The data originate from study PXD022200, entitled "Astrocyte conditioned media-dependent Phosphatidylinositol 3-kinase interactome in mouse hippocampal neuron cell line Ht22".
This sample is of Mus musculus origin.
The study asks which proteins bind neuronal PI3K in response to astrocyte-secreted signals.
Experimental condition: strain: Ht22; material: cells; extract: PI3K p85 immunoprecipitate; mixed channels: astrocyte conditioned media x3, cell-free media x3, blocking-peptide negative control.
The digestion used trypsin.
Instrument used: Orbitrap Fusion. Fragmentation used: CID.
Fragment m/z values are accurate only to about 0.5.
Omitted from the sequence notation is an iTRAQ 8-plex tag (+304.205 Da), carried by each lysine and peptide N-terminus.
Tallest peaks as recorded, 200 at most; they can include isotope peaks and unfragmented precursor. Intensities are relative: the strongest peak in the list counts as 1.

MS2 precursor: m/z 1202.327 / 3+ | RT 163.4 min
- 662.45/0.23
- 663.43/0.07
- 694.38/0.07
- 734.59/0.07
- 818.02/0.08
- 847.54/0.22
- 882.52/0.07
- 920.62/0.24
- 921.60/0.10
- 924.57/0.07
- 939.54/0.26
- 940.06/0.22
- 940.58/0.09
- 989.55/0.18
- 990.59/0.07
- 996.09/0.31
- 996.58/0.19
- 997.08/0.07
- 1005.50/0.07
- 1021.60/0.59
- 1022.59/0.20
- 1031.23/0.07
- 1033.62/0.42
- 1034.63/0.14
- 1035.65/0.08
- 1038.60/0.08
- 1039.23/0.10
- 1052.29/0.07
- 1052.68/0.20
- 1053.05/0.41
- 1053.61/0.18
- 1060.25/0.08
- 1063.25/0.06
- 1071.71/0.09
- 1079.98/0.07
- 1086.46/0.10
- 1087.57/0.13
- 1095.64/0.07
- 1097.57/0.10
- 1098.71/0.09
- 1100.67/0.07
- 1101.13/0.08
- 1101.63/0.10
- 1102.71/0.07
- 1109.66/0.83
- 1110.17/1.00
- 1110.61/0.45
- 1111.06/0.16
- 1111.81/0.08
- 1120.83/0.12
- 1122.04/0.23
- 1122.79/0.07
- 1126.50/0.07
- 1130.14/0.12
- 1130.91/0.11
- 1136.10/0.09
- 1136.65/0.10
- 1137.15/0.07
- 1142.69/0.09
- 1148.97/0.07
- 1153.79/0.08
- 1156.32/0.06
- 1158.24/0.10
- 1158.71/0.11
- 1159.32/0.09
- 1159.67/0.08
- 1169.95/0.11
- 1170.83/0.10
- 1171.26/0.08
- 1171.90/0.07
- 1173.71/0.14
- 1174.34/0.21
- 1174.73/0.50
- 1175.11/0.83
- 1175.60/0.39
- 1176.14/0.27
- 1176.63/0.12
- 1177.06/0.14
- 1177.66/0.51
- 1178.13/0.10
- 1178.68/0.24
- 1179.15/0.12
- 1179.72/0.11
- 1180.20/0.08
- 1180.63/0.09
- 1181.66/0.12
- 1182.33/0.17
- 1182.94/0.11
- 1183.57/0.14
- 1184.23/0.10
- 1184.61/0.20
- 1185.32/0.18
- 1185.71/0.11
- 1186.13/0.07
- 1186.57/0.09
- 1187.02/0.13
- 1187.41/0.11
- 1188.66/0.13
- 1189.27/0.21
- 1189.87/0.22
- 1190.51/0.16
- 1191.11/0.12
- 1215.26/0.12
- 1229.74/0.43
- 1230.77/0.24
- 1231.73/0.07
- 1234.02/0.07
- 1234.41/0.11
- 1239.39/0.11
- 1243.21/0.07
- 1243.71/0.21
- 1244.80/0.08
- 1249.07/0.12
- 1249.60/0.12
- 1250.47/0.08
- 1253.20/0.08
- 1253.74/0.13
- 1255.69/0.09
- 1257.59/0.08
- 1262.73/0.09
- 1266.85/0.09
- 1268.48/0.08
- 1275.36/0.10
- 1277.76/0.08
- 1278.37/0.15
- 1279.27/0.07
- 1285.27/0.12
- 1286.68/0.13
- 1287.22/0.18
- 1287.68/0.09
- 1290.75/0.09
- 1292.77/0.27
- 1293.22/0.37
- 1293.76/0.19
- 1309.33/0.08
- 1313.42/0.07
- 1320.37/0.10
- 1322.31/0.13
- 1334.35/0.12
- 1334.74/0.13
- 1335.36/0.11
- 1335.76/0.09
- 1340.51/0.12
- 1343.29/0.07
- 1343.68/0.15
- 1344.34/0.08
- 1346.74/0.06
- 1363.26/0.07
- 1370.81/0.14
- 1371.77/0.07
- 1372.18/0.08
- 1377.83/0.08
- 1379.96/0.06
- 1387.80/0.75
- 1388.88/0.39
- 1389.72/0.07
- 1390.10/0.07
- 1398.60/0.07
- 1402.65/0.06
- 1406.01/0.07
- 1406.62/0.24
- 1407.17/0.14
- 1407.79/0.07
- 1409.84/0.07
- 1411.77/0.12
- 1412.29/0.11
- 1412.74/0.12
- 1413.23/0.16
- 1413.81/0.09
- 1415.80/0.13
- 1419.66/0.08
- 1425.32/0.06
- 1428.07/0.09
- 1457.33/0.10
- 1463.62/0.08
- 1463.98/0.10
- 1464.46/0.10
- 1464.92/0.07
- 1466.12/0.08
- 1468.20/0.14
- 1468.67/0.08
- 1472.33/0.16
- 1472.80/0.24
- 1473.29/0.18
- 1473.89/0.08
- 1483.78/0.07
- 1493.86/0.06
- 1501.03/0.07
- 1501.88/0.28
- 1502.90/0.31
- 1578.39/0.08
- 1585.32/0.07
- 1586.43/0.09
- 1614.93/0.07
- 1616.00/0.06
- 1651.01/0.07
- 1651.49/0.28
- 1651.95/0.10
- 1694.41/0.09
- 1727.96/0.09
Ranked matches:
* MALNLWPVPHGLEDLLNPIGVTGSNPNK, probability 0.99
Modified residues: only the fixed ones; Monoisotopic mass: 3603.9697 Da; Intensity explained: 29%; Bonds covered: 15 of 27; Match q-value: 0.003; Source protein: Phosphatidylinositol 4,5-bisphosphate 3-kinase catalytic subunit alpha isoform (Pik3ca, P42337); Location: 441-468; Protein's organism: Mus musculus; Observed mass: 3603.959 Da; Residues the ladder does not order: M1-N4, P7-V8, P9-H10, G11-D14, G23-N25, P26-K28
Labelled peaks:
y3	662.45
y6	920.62
y7	1021.60
y9	1177.66
y10	1290.75
y11	1387.80
y12	1501.88
y13	1614.93
y14	1727.96
y18++	1071.71
y20++	1188.66
y23++	1379.96
b4	734.59
b5	847.54
b6	1033.62
b8	1229.74
b14++	939.54
b15++	996.09
b16++	1053.05
b17++	1109.66
b18++	1158.24
b20++	1243.21
b21++	1293.22
b22++	1343.29
b25++	1472.33
b11-H2O	1502.90
y11-NH3 or y23-H2O++	1370.81
y3 isotope	663.43
y6 isotope	921.60
y7 isotope	1022.59
b6 isotope	1034.63
b8 isotope	1230.77
y11 isotope	1388.88